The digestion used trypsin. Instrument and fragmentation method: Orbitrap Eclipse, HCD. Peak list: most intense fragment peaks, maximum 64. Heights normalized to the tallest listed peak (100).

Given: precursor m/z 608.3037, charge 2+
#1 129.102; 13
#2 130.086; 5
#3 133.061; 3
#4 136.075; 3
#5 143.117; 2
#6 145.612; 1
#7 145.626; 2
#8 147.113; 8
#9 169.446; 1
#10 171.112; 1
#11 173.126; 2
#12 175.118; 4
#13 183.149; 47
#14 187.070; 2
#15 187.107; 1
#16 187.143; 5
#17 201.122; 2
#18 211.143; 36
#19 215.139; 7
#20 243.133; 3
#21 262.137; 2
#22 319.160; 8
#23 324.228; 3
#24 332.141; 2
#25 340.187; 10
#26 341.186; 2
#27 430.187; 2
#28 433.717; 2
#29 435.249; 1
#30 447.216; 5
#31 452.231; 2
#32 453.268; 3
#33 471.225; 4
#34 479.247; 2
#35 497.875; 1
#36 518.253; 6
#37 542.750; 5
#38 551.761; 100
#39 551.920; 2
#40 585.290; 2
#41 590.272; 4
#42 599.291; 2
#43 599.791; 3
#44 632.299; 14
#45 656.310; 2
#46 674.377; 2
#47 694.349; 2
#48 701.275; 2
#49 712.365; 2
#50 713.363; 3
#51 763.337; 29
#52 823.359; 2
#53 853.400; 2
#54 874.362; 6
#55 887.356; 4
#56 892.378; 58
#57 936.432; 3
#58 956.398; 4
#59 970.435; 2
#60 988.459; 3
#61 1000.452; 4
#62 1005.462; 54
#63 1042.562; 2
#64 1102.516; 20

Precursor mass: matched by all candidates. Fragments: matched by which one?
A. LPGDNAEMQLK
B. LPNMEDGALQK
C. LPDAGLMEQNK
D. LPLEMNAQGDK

Candidate D: LPLEMNAQGDK. Matches (b and y ions) = 6 for A, 5 for B, 6 for C and 14 for D.

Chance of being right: 0.99
Fragment assignments: 129.102 y1-H2O, 130.086 y1-NH3, 147.113 y1, 183.149 a2, 211.143 b2, 215.139 internal-LE-CO, 243.133 internal-LE, 262.137 y2, 319.160 y3, 324.228 b3, 340.187 internal-PLE, 430.187 y4-NH3, 447.216 y4, 453.268 b4, 471.225 internal-PLEM, 518.253 y5, 551.761 y10(2+), 599.791 p-NH3(2+), 632.299 y6, 763.337 y7, 874.362 y8-H2O, 892.378 y8, 1005.462 y9, 1102.516 y10